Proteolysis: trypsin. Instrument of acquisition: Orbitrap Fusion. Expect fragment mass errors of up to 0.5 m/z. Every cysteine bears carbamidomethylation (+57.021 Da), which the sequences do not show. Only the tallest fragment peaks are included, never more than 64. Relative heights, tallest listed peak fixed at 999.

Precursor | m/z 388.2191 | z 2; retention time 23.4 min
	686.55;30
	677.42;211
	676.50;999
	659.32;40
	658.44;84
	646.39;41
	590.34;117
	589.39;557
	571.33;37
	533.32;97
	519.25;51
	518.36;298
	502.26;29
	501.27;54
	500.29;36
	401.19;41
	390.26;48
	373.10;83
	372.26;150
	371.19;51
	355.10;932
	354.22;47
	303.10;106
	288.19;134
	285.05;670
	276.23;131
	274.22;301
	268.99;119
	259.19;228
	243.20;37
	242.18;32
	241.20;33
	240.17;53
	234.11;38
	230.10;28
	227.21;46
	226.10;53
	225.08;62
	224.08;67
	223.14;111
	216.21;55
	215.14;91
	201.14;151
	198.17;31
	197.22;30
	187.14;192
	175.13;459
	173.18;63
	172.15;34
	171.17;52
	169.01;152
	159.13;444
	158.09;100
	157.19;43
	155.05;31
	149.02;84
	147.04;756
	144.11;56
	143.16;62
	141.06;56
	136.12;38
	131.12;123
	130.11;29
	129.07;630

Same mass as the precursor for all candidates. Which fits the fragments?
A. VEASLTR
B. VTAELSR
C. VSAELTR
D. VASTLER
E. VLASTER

C fits best.

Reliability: 99%
Peaks accounted for: y1-H2O at 157.19; y1-NH3 at 158.09; a2 at 159.13; y1 at 175.13; b2 at 187.14; a3 at 230.10; b3-H2O at 240.17; y2-NH3 at 259.19; y2 at 276.23; y3-NH3 at 372.26; y4-NH3 at 501.27; y4 at 518.36; y4 M+1 at 519.25; y5-H2O at 571.33; y5 at 589.39; y5 M+1 at 590.34; y6-H2O at 658.44; y6 at 676.50; y6 M+1 at 677.42